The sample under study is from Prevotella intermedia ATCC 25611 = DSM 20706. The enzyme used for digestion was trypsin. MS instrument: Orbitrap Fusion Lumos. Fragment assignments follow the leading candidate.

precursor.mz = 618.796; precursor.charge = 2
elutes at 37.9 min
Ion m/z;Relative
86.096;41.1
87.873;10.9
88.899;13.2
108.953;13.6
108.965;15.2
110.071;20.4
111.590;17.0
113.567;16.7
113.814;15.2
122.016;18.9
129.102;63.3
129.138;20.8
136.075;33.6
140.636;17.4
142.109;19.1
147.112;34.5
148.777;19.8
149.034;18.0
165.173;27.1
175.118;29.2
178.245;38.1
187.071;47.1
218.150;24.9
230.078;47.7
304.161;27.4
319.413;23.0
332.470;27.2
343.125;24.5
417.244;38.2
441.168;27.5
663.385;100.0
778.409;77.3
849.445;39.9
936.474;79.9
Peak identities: immonium L/I (86.096); y1 (175.118); b2 (187.071); internal DN (230.078); b5-H2O (441.168); y5 (663.385); y6 (778.409); y7 (849.445); y8 (936.474)
Sequence: ADNSADFLIDR (prob. 0.99)
Calculated mass: 1235.5782 Da
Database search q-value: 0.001
From protein: Pyrogenic exotoxin B (PI172_0345, A0AAD1F6E0)
Protein positions: 399-409
Protein's organism: Prevotella intermedia
Order not shown by the fragments: A1-D2, F7-D10